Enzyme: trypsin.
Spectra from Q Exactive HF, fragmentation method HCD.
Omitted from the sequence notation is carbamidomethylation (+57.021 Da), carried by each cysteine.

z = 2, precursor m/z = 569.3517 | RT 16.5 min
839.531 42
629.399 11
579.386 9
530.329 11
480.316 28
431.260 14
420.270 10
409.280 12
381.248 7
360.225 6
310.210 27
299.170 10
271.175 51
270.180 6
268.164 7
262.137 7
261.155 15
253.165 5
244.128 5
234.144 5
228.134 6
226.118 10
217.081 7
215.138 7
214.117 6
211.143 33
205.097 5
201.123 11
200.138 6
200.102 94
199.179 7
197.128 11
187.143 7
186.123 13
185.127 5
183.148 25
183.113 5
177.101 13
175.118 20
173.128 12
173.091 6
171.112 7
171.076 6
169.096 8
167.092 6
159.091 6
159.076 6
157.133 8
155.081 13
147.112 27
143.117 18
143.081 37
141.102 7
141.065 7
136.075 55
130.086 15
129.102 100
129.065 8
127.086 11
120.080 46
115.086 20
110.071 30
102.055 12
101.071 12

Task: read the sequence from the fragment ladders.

The precursor appears at m/z 569.3517 with charge 2+; its neutral mass is 1136.689 Da.

y series from the C-terminal end, starting value H2O + H+ (19.018):
y1 147.112: +128.094 = K
y2 261.155: +114.043 = N
y3 360.225: +99.070 = V
y4 431.260: +71.035 = A
y5 530.329: +99.069 = V
y6 629.399: +99.070 = V
y8 839.531: +210.132 = a gap that may be L/I + P (this step gives no order)
Beyond the last y ion, up to the whole peptide (MH+): 298.17 = a gap of unknown composition

b ions read from the N-terminal end; the starting point is a proton (1.007):
b2 143.081: +142.074 = a gap consistent with A + A
b3 200.102: +57.021 = G
b4 299.170: +99.068 = V

Result: [142.074]GV[210.132]VVAVNK, incomplete where a mass is shown.

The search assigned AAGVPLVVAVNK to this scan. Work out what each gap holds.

142.074: AA, 142.074 by calculation
210.132: PL, 210.137 by calculation
Calculated mass 1136.692 Da; observed 1136.689 Da.

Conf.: very strong
Matched peaks:
- 115.086: a2
- 129.102: y1-H2O
- 130.086: y1-NH3
- 143.081: b2
- 147.112: y1
- 200.102: b3
- 228.134: internal-AGV
- 244.128: y2-NH3
- 261.155: y2
- 270.180: internal-VVA
- 271.175: a4
- 299.170: b4
- 310.210: internal-VPL
- 360.225: y3
- 409.280: internal-VPLV
- 420.270: y8(2+)
- 431.260: y4
- 480.316: internal-PLVVA
- 530.329: y5
- 579.386: internal-PLVVAV
- 629.399: y6
- 839.531: y8